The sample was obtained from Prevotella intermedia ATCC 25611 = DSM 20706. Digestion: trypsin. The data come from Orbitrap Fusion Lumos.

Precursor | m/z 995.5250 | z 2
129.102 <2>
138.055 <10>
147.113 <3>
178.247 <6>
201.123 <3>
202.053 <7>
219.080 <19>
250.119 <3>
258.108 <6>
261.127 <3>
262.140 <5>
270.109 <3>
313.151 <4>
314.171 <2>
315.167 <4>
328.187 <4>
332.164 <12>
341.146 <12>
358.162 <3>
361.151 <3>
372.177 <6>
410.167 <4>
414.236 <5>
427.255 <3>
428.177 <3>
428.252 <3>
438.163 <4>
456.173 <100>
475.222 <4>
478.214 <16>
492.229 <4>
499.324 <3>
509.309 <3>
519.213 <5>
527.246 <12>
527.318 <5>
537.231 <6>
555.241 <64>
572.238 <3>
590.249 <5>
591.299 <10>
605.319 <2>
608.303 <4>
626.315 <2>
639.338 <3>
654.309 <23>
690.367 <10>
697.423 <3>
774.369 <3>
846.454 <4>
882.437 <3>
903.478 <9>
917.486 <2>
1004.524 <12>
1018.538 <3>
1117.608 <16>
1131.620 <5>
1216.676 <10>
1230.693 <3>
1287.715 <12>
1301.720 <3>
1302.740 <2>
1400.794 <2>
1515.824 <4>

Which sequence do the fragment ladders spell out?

The 2+ precursor at m/z 995.5250 corresponds to a neutral mass of 1989.035 Da.

Beginning at water plus a proton (19.018), read the y ions from the C-terminus:
y1 147.113: +128.095 = K
y2 262.140: +115.027 = D
y4 478.214: +216.074 = a gap consistent with D + T, or E + S
y5 591.299: +113.085 = L/I
y6 690.367: +99.068 = V
y(n) 846.454: +156.087 = a gap consistent with R, or G + V
y(n) 903.478: +57.024 = G
y(n) 1004.524: +101.046 = T
y(n) 1117.608: +113.084 = L/I
y(n) 1216.676: +99.068 = V
y(n) 1287.715: +71.039 = A
y(n) 1400.794: +113.079 = L/I
y(n) 1515.824: +115.030 = D
Beyond the last y ion, up to the whole peptide (MH+): 474.22 = an unassigned stretch

The b series is read from the N-terminus and starts from a proton (1.007):
b2 219.080: +218.073 = a gap consistent with A + M(+15.99), or M + S
b3 332.164: +113.084 = L/I
b4 475.222: +143.058 = E(+14.02)
b5 590.249: +115.027 = D
b7 774.369: +184.120 = a gap consistent with A + L/I

So far the sequence reads {218.073}LE(+14.02)DLAVLTG{156.087}VL{216.074}DK, with masses in place of the unread parts. L is written for L/I.

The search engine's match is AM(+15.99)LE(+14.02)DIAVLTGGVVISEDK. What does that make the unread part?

AM(+15.99) accounts for the 218.073 gap (calc. 218.073).
GV accounts for the 156.087 gap (calc. 156.090).
SE accounts for the 216.074 gap (calc. 216.075).
Total: 1989.034 Da calculated, 1989.035 Da from the precursor.

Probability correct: 90%
Fragment annotation:
m/z 129.10: y1-H2O
m/z 147.11: y1
m/z 219.08: b2
m/z 262.14: y2
m/z 315.17: int(TGGV)
m/z 332.16: b3
m/z 372.18: int(LE(+14.02)D)
m/z 475.22: b4
m/z 478.21: y4
m/z 519.21: int(M(+15.99)LE(+14.02)D)
m/z 572.24: b5-H2O
m/z 590.25: b5
m/z 591.30: y5
m/z 639.34: b6-CH4SO
m/z 690.37: y6
m/z 774.37: b7
m/z 846.45: y8
m/z 903.48: y9
m/z 1004.52: y10
m/z 1117.61: y11
m/z 1216.68: y12
m/z 1287.72: y13
m/z 1400.79: y14
m/z 1515.82: y15